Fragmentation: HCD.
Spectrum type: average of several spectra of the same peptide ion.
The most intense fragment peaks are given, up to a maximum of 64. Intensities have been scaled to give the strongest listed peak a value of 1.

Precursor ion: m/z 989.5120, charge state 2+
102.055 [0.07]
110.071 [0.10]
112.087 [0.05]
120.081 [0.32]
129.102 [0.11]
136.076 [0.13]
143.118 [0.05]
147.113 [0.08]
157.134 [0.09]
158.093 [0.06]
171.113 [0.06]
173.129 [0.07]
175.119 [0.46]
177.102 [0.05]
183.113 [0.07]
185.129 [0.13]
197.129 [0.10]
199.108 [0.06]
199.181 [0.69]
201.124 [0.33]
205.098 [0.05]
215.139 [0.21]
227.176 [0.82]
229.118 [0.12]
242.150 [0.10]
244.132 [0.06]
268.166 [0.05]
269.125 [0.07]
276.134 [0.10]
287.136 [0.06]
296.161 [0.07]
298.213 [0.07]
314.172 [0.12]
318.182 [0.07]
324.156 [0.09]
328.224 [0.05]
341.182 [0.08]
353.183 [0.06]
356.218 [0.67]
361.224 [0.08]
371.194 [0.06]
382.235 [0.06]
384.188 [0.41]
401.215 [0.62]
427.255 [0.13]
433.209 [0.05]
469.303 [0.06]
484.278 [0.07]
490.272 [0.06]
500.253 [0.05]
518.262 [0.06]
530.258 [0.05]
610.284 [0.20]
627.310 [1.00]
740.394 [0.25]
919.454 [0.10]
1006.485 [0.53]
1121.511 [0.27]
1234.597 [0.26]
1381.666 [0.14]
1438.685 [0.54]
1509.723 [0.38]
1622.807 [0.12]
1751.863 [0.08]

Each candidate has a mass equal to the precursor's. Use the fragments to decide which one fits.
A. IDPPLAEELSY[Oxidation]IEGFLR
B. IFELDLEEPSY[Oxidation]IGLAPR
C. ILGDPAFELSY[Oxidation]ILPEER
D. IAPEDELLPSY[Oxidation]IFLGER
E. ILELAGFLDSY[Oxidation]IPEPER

E, ILELAGFLDSY[Oxidation]IPEPER. b and y ion matches: 2 for A, 1 for B, 5 for C, 2 for D and 17 for E.

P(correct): 0.99
Fragment annotation: {"y1": 175.119, "y3": 401.215, "y4": 530.258, "y5": 627.310, "y6": 740.394, "y7": 919.454, "y8": 1006.485, "y9": 1121.511, "y10": 1234.597, "y11": 1381.666, "y12": 1438.685, "y13": 1509.723, "y14": 1622.807, "y15": 1751.863, "b2": 227.176, "b3": 356.218, "b4": 469.303, "y1-NH3": 158.093, "y2-NH3": 287.136, "y3-NH3": 384.188, "y5-NH3": 610.284, "a2": 199.181, "a3": 328.224, "internal-LA-CO": 157.134, "internal-GF-CO": 177.102, "internal-LA": 185.129, "internal-LD-CO": 201.124, "internal-GF": 205.098, "internal-LD": 229.118, "internal-LAG": 242.150, "internal-AGF": 276.134, "internal-ELA-H2O": 296.161, "internal-ELA": 314.172, "internal-GFL": 318.182, "internal-PEP": 324.156, "internal-ELAG": 371.194, "internal-LELA": 427.255, "internal-GFLD": 433.209, "imm. E": 102.055, "imm. R-NH3": 112.087, "imm. F": 120.081, "imm. Y": 136.076}